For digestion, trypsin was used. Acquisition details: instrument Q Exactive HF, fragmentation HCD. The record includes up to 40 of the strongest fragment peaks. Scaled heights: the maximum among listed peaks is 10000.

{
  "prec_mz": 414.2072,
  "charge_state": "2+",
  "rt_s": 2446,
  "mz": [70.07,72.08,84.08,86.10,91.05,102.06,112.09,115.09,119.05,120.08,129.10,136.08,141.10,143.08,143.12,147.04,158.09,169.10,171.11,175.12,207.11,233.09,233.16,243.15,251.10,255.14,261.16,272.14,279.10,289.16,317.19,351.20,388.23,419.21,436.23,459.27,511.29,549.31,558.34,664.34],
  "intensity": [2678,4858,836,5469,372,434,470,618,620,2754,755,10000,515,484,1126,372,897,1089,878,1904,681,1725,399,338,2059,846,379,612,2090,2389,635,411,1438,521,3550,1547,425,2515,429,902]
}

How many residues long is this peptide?
Residues: 7.

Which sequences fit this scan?
YDLFGGR [99%]

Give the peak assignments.
y1 175.12, y3 289.16, y4 436.23, y5 549.31, y6 664.34, b2 279.10, y1-NH3 158.09, y3-NH3 272.14, y4-NH3 419.21, a2 251.10, Imm-L/I 86.10, Imm-R-NH3 112.09, Imm-F 120.08, Imm-Y 136.08

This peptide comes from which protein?
Uncharacterized protein (OGH68_01515, A0ABY6I3D8), residues 50 to 56.

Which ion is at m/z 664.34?
Peak m/z 664.34 -> y6: the last 6 residues (DLFGGR), charge 1+.

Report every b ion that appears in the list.
b2.

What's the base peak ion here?
Ion Imm-Y is the peak at m/z 136.08: the immonium ion of tyrosine.